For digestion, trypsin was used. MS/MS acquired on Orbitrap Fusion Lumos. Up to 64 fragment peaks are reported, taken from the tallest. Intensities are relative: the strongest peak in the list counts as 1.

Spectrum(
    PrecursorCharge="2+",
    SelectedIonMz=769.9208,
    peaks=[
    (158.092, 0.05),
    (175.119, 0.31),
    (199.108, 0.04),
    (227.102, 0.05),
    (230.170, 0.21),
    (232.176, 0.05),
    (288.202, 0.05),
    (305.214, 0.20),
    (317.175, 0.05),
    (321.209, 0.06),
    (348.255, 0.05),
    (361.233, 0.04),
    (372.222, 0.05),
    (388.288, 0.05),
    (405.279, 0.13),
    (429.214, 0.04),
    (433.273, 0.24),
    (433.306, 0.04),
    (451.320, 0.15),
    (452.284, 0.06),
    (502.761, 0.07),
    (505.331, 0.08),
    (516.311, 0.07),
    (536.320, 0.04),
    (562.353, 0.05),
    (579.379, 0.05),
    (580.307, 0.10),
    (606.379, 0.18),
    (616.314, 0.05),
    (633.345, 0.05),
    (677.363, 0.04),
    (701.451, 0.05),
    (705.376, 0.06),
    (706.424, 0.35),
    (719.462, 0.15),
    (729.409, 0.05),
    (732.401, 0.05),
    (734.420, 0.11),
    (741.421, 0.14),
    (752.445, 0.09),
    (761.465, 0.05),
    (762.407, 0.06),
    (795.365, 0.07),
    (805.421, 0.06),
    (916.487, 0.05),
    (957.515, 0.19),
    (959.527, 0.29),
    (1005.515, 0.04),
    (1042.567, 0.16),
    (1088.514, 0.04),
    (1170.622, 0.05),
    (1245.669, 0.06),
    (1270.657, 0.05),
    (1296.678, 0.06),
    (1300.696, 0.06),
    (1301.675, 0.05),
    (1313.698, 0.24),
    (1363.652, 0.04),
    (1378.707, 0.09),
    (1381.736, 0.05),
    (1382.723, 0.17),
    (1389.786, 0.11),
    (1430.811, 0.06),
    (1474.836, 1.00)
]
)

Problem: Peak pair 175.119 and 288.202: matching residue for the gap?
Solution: Gap 113.083: leucine or isoleucine (L/I), residue mass 113.084.

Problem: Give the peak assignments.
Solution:
mz,ion
175.119,y1
288.202,y2
536.320,y4
734.420,y6
959.527,y8
433.273,b1
580.307,b2
677.363,b3
805.421,b4
158.092,y1-NH3
372.222,y3-NH3
1042.567,y9-CH4SO
516.311,b2-CH4SO
741.421,b4-CH4SO
405.279,a1
305.214,whole tag

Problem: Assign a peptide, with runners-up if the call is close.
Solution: [+304.2071]-QM[+15.9949]PQPTFTLR
Chance of being right: 0.99

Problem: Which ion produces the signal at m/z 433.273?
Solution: m/z 433.273 is identified as b1, representing the first residue (Q), charge 1+.

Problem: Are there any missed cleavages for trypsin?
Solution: Zero.

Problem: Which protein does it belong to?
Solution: Caspase-8 (Casp8, O89110), residues 464 to 473.

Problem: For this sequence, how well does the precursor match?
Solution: Referenced to the computed m/z of 769.9196, the error is +1.5 ppm.